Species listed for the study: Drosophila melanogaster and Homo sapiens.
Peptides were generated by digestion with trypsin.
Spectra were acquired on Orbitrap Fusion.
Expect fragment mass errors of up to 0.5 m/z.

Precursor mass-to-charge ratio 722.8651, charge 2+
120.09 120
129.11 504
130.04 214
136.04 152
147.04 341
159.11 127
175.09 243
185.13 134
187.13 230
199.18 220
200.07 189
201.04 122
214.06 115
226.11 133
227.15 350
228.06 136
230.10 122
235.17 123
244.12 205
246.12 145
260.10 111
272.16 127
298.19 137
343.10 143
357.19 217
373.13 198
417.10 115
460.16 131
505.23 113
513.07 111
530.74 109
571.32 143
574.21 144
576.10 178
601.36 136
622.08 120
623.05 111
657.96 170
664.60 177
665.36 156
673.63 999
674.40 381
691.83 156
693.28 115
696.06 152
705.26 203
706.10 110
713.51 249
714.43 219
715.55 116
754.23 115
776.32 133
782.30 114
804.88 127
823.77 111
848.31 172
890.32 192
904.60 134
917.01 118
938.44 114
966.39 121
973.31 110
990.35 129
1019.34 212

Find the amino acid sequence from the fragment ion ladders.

Taking the precursor at m/z 722.8651 with its charge of 2+, we get a neutral mass of 1443.716 Da.

y ions read from the C-terminal end; the starting point is water plus a proton (19.018):
y1 175.09: +156.07 = R
y(n) 505.23: +330.14 = an open gap
y(n) 576.10: +70.87 = A
y(n) 705.26: +129.16 = E
y(n) 776.32: +71.06 = A
y(n) 890.32: +114.00 = N
y(n) 1019.34: +129.02 = E
Intact peptide (MH+) less the final y ion: 425.38 = an open gap

From a start of one proton (1.007), the b ions read from the N-terminal end:
b2 227.15: +226.14 = a mass that would fit E + P, or L/I + L/I
b3 298.19: +71.04 = A

The complement of y 1019.34 lies 128.20 from b 298.19: K/Q

Together the steps give [226.14]A(K/Q)ENAEA[330.14]R, with each open stretch written as its mass.

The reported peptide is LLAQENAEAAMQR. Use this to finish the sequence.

226.14: LL, 226.168 by calculation
330.14: AMQ, 330.136 by calculation
Its calculated mass is 1443.714 Da, and the precursor gives 1443.716.

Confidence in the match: confident, 99%
Peak identities: 175.09 = y(1), 505.23 = y(4), 576.10 = y(5), 705.26 = y(6), 776.32 = y(7), 890.32 = y(8), 1019.34 = y(9), 574.21 = y(10)^2+, 227.15 = b(2), 298.19 = b(3), 417.10 = y(3)-NH3, 199.18 = a(2), 706.10 = y(6) iso1